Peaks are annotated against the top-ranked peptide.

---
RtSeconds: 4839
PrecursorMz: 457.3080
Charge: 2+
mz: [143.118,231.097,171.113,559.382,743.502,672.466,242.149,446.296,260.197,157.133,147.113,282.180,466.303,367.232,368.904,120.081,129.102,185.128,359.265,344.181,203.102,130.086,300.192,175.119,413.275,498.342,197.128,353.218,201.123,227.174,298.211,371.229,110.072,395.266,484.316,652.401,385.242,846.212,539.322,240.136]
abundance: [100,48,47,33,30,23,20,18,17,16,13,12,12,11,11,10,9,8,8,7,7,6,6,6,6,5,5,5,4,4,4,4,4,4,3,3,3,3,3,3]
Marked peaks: 147.113 -> y1 +K | 260.197 -> y2 +I | 359.265 -> y3 +V | 446.296 -> y4 +S | 559.382 -> y5 +L | 672.466 -> y6 +I | 743.502 -> y7 +A | 171.113 -> b2 +GL | 242.149 -> b3 +A | 129.102 -> y1-H2O | 130.086 -> y1-NH3 | 143.118 -> a2 | 157.133 -> int. LA-CO | 185.128 -> int. LA | 201.123 -> int. LS | 227.174 -> int. IL | 282.180 -> int. LSV-H2O | 298.211 -> int. LAI | 300.192 -> int. LSV | 385.242 -> int. AILS | 413.275 -> int. ILSV
Ranking:
1. GLAILSVIK, probability 0.99
Modifications: none | Elemental formula: C43H80N10O11 | Mass error: +0.7 ppm | Share of listed intensity explained: 72% | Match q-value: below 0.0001 | Source protein: SH3 domain-containing YSC84-like protein 1 (SH3YL1, Q96HL8) | Protein positions: 46-54 | Precursor neutral mass: 912.601 Da | Residues whose order the peaks leave open: G1-L2

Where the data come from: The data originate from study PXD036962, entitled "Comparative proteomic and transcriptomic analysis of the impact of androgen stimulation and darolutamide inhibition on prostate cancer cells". Organism of origin: Homo sapiens. VCaP cells lysed in 5% SDS, trypsin digestion (S-trap), high-pH reverse phase fractionation into 6 fractions, 2 h nanoLC-MS/MS on Q Exactive Plus, label-free quantification with MaxQuant. The sample: strain: VCaP; material: prostate cancer cell line. Enzyme used for proteolysis: trypsin. Instrument: Q Exactive Plus (fragmentation by HCD).